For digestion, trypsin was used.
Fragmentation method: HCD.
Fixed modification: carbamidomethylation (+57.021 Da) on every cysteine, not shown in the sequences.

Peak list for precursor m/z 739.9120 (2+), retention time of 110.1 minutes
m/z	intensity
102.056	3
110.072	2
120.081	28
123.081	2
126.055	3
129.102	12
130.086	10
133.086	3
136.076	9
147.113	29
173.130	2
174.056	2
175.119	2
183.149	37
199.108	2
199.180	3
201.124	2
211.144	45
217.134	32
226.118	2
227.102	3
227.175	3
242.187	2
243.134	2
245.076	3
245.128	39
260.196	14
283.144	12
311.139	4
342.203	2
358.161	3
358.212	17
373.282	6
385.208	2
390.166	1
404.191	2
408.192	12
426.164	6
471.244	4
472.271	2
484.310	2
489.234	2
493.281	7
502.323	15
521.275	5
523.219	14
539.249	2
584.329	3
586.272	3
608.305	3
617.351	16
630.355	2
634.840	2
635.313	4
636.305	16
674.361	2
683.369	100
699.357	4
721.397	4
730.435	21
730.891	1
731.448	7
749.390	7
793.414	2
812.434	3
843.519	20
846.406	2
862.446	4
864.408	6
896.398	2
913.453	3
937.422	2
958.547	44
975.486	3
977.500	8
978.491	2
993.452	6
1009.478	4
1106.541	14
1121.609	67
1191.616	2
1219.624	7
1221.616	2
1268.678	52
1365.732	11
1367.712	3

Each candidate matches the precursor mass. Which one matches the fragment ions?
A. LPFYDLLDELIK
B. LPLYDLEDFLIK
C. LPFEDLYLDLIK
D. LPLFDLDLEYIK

A, that is, LPFYDLLDELIK. Number of matched b and y ions: 21 for A, 10 for B, 12 for C and 8 for D.

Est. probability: 99%
Fragment matches: y11++ 683.369, y9 1121.609, y10 1268.678, b2 211.144, y8 958.547, internal PF 245.128, a2 183.149, internal PF-CO 217.134, y1 147.113, Imm-F 120.081, y6 730.435, y7 843.519, b3 358.212, y5 617.351, b5 636.305, y4 502.323, b9 1106.541, y2 260.196, internal PFYD 523.219, internal PFY 408.192, y1-H2O 129.102, internal FY-CO 283.144, y11 1365.732, y1-NH3 130.086, Imm-Y 136.076, b8 977.500, a4 493.281, b6 749.390, b10 1219.624, y3 373.282, internal FYD 426.164, b4 521.275, a6 721.397, internal LLDE 471.244, internal FY 311.139, internal LL-CO 199.180, a5 608.305, internal LDE 358.161, Imm-E 102.056, internal LL 227.175, internal DE 245.076, y11-H2O++ 674.361, y10++ 634.840, y4-H2O 484.310, internal FYDL 539.249, internal EL 243.134, internal DLL 342.203, y2-H2O 242.187